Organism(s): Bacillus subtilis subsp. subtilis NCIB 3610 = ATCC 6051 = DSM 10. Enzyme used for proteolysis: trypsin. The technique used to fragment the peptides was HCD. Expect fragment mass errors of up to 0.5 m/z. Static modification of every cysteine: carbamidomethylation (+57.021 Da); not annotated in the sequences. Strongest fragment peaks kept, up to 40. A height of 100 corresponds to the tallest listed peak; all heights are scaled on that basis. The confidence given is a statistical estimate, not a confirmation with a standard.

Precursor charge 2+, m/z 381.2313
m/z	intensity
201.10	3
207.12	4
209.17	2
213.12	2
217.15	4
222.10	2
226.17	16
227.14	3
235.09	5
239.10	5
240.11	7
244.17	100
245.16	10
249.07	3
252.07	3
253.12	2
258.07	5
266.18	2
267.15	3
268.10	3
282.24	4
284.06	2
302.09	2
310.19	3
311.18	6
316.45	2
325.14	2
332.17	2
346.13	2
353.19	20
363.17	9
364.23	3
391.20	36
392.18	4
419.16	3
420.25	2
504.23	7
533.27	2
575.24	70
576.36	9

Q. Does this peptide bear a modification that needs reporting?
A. No modifications to list.

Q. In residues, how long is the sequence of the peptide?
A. The peptide has 7 residues.

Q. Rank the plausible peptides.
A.
1) SVAIFPK | 0.95

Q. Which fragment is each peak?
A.
ion	m/z
y2-18	226.17
b3-18	240.11
y2	244.17
b3	258.07
b4-18	353.19
y3	391.20
y3 iso1	392.18
y4	504.23
y5	575.24
y5 iso1	576.36

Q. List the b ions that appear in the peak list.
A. b3.

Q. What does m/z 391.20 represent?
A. The annotation at m/z 391.20 is y3, which stands for the last 3 residues (FPK), charge 1+.

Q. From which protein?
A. Glycogen biosynthesis protein GlgD (glgD, P39124), residues 54 to 60.

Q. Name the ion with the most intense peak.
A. At m/z 244.17 the ion is y2, which denotes the last 2 residues (PK), charge 1+.